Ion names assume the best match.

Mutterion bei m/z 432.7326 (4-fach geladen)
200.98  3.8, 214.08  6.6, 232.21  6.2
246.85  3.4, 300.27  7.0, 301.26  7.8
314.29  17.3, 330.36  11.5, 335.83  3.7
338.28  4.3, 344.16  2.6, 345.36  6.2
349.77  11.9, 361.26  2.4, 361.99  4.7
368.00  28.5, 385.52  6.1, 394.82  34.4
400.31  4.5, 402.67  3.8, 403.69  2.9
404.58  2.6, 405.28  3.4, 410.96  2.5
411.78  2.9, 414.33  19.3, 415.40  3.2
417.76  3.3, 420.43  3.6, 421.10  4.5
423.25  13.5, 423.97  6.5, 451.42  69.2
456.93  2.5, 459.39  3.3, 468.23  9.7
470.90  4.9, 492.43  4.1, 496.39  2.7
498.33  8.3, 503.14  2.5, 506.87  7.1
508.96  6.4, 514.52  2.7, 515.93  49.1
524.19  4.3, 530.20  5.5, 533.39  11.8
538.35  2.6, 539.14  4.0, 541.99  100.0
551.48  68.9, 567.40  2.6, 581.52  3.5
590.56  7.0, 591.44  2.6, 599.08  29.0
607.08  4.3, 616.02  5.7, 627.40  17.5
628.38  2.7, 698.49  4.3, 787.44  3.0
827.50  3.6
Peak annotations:
b5^2 or y2-17: 314.29
y5^2: 330.36
b6^2: 349.77
y9^3 or b3-17: 368.00
y6^2: 394.82
b7^2: 414.33
y7^2: 451.42
y3: 459.39
b4: 498.33
y8^2: 515.93
y9^2: 551.48
b5: 627.40
b5 M+1: 628.38
b6: 698.49
b7: 827.50
Best candidate: IRDLEAELEAEQRR [firm]
Precursor error: +2.9 ppm
Intensity explained: 50%
Cleavages seen: 7 of 13
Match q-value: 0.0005
Protein: Paramyosin (A0A8W8KVL6)
Position in protein: 65-78
Neutral mass: 1726.901 Da
Residues whose order the peaks leave open: I1-L4, A10-E11, Q12-R14

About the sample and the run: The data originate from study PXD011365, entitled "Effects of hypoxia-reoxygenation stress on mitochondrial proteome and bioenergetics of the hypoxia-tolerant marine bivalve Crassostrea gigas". Sampled organism(s): Magallana gigas. Conditions of this sample: material: gill mitochondria. Enzymatic digestion was performed using trypsin. Frag. method: CID. Expect fragment mass errors of up to 0.5 m/z.